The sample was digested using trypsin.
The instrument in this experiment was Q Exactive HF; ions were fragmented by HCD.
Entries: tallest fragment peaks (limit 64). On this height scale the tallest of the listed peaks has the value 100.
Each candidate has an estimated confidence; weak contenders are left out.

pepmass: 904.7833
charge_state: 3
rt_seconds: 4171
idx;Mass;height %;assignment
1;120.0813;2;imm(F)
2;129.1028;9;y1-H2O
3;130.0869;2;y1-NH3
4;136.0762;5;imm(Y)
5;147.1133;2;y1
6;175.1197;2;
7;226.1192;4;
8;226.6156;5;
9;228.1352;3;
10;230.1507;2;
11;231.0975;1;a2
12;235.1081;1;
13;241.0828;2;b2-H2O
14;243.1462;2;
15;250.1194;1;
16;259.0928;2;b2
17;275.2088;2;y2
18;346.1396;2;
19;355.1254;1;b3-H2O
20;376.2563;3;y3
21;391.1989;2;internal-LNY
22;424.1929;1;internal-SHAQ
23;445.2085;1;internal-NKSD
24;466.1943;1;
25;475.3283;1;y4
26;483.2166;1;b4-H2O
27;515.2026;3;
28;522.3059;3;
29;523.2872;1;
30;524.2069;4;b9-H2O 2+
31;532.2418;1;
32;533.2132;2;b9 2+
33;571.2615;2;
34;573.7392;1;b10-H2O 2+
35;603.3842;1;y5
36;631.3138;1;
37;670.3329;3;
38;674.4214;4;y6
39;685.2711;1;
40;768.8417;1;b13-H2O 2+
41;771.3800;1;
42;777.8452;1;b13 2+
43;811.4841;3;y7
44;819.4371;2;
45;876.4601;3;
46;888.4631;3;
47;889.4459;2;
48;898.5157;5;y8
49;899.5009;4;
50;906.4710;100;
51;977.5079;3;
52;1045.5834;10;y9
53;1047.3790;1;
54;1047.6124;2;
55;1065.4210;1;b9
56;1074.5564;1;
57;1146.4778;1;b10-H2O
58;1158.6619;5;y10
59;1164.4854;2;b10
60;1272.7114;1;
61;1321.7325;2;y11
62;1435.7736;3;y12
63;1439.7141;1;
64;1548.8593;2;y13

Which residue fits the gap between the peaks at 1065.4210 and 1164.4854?
The match is valine (V): gap 99.0644, residue mass 99.0684.

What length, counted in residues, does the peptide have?
23 residues.

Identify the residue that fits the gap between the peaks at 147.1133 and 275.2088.
The spacing of 128.0955 matches lysine (K), whose residue mass is 128.0950.

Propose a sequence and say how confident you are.
* EENKSDM(ox)NTVLNYIFSHAQVTKK (0.99)

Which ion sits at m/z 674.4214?
Assignment for m/z 674.4214: y6, i.e. the last 6 residues (AQVTKK), charge 1+.

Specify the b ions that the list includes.
b2, b9, b10 and b13.

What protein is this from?
Acetyl-CoA carboxylase 1 (ACACA, Q13085), residues 1015 to 1037.

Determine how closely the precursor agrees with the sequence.
The theoretical value, m/z 904.7814, yields a relative error of +2.1 ppm.